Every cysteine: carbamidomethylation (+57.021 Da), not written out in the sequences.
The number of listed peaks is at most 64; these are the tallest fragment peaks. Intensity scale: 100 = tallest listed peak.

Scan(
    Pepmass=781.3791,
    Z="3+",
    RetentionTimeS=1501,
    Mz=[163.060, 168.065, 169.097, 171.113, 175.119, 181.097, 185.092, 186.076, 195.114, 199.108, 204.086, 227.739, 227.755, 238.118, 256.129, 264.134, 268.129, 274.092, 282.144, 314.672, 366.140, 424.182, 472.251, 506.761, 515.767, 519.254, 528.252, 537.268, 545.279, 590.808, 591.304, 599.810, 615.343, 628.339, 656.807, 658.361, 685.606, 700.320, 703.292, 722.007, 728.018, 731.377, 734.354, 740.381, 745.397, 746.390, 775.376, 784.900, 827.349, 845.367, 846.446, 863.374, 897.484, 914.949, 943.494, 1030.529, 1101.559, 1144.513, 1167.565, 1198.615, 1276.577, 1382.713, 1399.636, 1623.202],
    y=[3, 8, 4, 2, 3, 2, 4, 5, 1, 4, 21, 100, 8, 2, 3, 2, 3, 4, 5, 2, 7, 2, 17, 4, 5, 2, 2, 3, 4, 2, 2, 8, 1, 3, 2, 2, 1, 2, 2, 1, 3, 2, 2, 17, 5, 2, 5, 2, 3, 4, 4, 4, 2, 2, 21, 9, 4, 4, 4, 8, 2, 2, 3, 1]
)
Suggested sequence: AAPTSSSSSSPPSPASPTSLNQGAR
Certainty: 0.90
Other contenders: none
Precursor error: +0.4 ppm
Share of listed intensity explained: 42%
Fragment ions:
175.119: y1
545.279: y5
658.361: y6
745.397: y7
846.446: y8
943.494: y9
472.251: y9(2+)
1030.529: y10
515.767: y10(2+)
1101.559: y11
1198.615: y12
599.810: y12(2+)
1382.713: y14
740.381: y15(2+)
863.374: b10
1144.513: b13
1399.636: b16
528.252: y5-NH3
506.761: y10-H2O(2+)
590.808: y12-H2O(2+)
591.304: y12-NH3(2+)
731.377: y15-H2O(2+)
845.367: b10-H2O
775.376: precursor-H2O(3+)
238.118: internal-SPA-H2O
256.129: internal-SPA
264.134: internal-SPP-H2O
282.144: internal-SPP
537.268: internal-PPSPAS

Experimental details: Protease: trypsin. Ion dissociation was performed by HCD.